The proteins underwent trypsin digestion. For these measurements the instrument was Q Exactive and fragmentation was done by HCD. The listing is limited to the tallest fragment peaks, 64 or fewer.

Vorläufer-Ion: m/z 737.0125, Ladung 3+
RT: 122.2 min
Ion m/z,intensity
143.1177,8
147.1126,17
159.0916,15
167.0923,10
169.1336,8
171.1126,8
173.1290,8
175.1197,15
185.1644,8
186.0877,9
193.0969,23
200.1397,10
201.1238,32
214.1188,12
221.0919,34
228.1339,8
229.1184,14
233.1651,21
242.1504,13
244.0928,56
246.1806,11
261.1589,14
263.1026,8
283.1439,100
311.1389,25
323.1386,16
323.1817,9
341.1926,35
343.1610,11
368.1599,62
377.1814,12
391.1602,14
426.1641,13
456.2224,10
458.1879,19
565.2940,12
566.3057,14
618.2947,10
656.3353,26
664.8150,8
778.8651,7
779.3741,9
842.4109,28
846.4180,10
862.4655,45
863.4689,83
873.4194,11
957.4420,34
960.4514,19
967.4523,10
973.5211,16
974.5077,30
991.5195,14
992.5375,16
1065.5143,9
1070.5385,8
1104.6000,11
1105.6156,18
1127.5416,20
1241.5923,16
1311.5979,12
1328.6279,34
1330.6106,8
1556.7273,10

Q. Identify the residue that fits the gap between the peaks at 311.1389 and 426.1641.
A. Here the gap is 115.0252, a match for aspartate (D) with its residue mass of 115.0269.

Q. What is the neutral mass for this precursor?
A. With 1.00728 as the proton mass, (m/z − 1.00728) × 3 = 2208.016 Da.

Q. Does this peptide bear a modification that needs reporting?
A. Yes, this peptide carries carbamidomethylation on H17.

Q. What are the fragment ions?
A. {"147.1126": "y1 +K", "341.1926": "y2 +H[Carbamidomethyl]", "456.2224": "y3 +D", "656.3353": "y5 +SL", "842.4109": "y6 +W", "957.4420": "y7 +D", "1070.5385": "y8 +L", "1127.5416": "y9 +G", "1241.5923": "y10 +N", "1328.6279": "y11 +S", "664.8150": "y11++", "1556.7273": "y13 +DI", "778.8651": "y13++", "311.1389": "b2 +YF", "426.1641": "b3 +D", "323.1817": "y2-H2O", "1311.5979": "y11-NH3", "283.1439": "a2", "343.1610": "internal DQV", "391.1602": "internal FDQ", "458.1879": "internal DQVD", "159.0916": "Imm-W"}

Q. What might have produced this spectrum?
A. {"YFDQVDISNGLDWSLDH[Carbamidomethyl]K": "90%"}

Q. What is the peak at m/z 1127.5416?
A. For m/z 1127.5416, the assignment is y9: the last 9 residues (GLDWSLDHK), charge 1+.

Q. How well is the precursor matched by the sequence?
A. Using the theoretical m/z of 737.0114, one obtains an error of +1.5 ppm.

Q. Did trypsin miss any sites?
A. Zero.

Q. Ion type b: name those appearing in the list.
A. b2 and b3.